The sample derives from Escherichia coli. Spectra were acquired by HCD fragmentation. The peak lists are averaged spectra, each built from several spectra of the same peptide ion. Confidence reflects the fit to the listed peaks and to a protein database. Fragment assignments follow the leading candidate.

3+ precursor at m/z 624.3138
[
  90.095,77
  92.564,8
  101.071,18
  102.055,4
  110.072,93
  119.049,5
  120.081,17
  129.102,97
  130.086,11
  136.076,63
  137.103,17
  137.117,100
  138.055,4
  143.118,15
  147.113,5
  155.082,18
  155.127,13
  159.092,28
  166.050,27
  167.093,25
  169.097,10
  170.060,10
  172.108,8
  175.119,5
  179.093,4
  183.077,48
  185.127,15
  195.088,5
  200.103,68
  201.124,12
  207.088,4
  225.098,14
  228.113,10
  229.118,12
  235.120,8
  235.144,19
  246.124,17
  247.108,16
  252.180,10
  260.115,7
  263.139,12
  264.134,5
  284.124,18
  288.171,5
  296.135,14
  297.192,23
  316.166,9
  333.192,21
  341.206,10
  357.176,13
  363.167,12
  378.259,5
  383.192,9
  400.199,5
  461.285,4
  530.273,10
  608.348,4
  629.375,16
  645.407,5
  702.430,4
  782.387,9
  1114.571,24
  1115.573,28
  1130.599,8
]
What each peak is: y1 = 147.113 | y2 = 333.192 | y3 = 461.285 | y5 = 629.375 | y10 = 1114.571 | b2 = 200.103 | b3 = 363.167 | y1-H2O = 129.102 | y1-NH3 = 130.086 | y2-NH3 = 316.166 | b2-NH3 = 183.077 | a2 = 172.108 | int. PGE = 284.124 | int. ASH = 296.135 | int. PAK = 297.192 | int. PGEV = 383.192 | int. CPAK = 400.199 | Imm-Q = 101.071 | Imm-E = 102.055 | Imm-H = 110.072 | Imm-Y = 136.076 | Imm-W = 159.092 | y10 M+1 = 1115.573
Candidate: AQYVASHPGEVCPAKWK
Estimated confidence: 90%
Close rivals: nothing close
Modifications: none; Calculated mass: 1869.9196 Da; Cleavages seen: 7 of 16; Protein match: Alkyl hydroperoxide reductase C (ahpC, P0AE08); Organism: Escherichia coli; Order not shown by the fragments: A1-Q2, V4-H7, P8-C12, P13-A14